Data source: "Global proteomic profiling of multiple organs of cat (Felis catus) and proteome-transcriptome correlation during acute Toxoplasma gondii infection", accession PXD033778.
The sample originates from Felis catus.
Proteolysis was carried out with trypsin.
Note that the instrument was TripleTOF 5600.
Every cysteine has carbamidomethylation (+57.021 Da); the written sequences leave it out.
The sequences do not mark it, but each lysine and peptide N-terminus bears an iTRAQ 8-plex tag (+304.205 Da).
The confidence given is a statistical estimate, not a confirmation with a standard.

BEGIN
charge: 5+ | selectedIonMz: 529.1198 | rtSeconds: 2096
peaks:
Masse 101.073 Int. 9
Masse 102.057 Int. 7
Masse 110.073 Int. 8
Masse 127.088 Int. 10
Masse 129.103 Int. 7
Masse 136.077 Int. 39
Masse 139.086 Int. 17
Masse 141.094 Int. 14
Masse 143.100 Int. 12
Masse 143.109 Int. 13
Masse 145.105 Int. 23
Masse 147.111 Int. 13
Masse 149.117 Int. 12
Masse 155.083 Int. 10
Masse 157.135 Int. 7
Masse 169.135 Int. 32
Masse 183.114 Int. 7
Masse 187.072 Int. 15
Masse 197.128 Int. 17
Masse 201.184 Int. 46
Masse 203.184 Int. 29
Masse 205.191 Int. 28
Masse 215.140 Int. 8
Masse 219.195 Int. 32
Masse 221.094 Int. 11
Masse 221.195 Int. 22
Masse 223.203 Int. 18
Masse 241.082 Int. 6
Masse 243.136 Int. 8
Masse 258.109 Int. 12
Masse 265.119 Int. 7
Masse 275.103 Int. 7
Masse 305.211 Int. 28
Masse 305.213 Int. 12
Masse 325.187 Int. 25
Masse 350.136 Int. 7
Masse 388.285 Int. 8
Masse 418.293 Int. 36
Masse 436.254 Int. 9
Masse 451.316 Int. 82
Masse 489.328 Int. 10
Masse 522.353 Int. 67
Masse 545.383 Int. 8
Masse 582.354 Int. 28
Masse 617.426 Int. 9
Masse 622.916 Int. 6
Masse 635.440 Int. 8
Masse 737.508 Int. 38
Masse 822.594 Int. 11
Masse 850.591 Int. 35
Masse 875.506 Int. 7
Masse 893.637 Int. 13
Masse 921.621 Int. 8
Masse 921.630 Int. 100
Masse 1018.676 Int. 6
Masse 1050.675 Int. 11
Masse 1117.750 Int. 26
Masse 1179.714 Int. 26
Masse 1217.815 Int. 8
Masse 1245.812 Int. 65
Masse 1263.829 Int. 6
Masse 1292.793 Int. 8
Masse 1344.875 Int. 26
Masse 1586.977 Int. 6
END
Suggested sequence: KLAPVQVLEYGEAIAK - probable, 90%
Modifications: only the fixed ones
Calculated monoisotopic mass: 2640.5983 Da
Backbone bonds with an ion: 10 of 15
Organism: Felis catus
Precursor neutral mass: 2640.563 Da
Order taken from the database: L8-A13
Ion assignments: 136.077 is imm(Y); 169.135 is int. PV-CO; 187.072 is int. GE; 197.128 is int. PV; 258.109 is int. GEA; 305.211 is tag ion; 325.187 is int. PVQ; 350.136 is int. EYG; 451.316 is y1; 522.353 is y2; 617.426 is y3-H2O; 635.440 is y3; 737.508 is b1; 822.594 is a2; 850.591 is b2; 875.506 is y6-NH3; 893.637 is a3; 921.630 is b3; 1018.676 is b4; 1117.750 is b5; 1217.815 is a6; 1245.812 is b6; 1344.875 is b7